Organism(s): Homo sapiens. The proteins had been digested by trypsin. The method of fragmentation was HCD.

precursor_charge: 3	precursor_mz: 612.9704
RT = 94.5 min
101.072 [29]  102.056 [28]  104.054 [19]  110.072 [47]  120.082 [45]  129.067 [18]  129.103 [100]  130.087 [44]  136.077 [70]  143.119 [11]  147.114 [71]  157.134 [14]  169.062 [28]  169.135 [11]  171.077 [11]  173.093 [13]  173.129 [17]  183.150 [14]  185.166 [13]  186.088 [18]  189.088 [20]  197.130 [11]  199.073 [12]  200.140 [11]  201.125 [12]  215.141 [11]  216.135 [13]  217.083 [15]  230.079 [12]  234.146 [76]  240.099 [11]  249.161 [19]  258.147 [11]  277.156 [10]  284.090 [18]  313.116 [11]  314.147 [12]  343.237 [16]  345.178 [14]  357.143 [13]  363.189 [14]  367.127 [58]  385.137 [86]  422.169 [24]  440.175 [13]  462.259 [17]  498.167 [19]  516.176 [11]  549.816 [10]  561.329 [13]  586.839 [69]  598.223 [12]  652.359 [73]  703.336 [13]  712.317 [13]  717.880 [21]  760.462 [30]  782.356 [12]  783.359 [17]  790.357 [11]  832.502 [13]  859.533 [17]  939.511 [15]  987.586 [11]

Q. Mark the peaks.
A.
147.114: y1
234.146: y2
363.189: y3
462.259: y4
561.329: y5
760.462: y7
859.533: y8
987.586: y9
586.839: y11++
652.359: y12++
717.880: y13++
129.103: y1-H2O
130.087: y1-NH3
216.135: y2-H2O
345.178: y3-H2O
173.093: y3-H2O++
549.816: y10-NH3++
169.062: b2-H2O
284.090: b3-H2O
385.137: b4-H2O
516.176: b5-H2O
102.056: a1
186.088: GQ internal
189.088: DT-CO internal
199.073: DT-H2O internal
200.140: AK internal
217.083: DT internal
314.147: GQQ internal
101.072: immonium Q
104.054: immonium M

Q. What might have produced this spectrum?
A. {"EGDTMMGQQVAKVVESK": "99%"}

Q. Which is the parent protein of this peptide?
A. Prostaglandin reductase 1 (PTGR1, Q14914), residues 59 to 75.

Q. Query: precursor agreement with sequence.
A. A theoretical m/z of 612.9659 puts the error at +7.4 ppm.